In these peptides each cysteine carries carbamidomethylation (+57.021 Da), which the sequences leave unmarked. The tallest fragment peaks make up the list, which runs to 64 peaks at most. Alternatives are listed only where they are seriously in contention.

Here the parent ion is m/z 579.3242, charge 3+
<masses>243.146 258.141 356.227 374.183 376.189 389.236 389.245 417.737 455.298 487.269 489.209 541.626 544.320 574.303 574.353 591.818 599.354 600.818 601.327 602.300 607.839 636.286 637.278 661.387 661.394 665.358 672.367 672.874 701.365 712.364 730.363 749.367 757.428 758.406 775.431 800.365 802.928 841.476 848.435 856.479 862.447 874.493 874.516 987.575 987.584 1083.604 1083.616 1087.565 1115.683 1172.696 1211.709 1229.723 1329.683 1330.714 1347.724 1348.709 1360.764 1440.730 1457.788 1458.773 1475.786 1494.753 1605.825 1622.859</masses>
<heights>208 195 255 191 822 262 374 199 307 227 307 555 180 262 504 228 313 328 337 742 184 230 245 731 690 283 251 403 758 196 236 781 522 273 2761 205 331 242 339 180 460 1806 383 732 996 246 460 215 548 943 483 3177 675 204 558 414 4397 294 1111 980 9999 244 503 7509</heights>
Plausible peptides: {"IFDMGGKLVNSGKLEK": "99%"}
Elemental formula: C77H130N20O23S; Theoretical neutral mass: 1734.9338 Da; Residues whose order the peaks leave open: G12-K13, L14-K16
Fragment matches: 243.146 is b2-H2O, 258.141 is y2-H2O, 356.227 is internal GGKL, 374.183 is internal MGGK, 376.189 is b3, 389.236 is y3, 455.298 is internal KLVN, 489.209 is b4-H2O, 541.626 is y15+++, 574.353 is y5, 661.387 is y6, 665.358 is b13-H2O++, 672.367 is y13-NH3++, 672.874 is y13-NH3++ M+1, 749.367 is b7, 757.428 is y7-H2O, 758.406 is y7-NH3, 775.431 is y7, 802.928 is y15-H2O++, 856.479 is y8-H2O, 862.447 is b8, 874.493 is y8, 987.584 is y9, 1115.683 is y10, 1172.696 is y11, 1211.709 is y12-H2O, 1229.723 is y12, 1329.683 is b13-H2O, 1347.724 is b13, 1360.764 is y13, 1457.788 is y14-H2O, 1458.773 is y14-NH3, 1475.786 is y14, 1605.825 is y15-NH3, 1622.859 is y15

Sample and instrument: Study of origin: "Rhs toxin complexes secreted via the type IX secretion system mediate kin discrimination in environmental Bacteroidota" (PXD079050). The sample was obtained from Chryseobacterium nematophagum. Conditions of this sample: material: culture supernatant (secreted proteins); genotype: wild type; time: overnight culture; extract: TCA precipitation. Digest: trypsin. Spectra were acquired on timsTOF HT.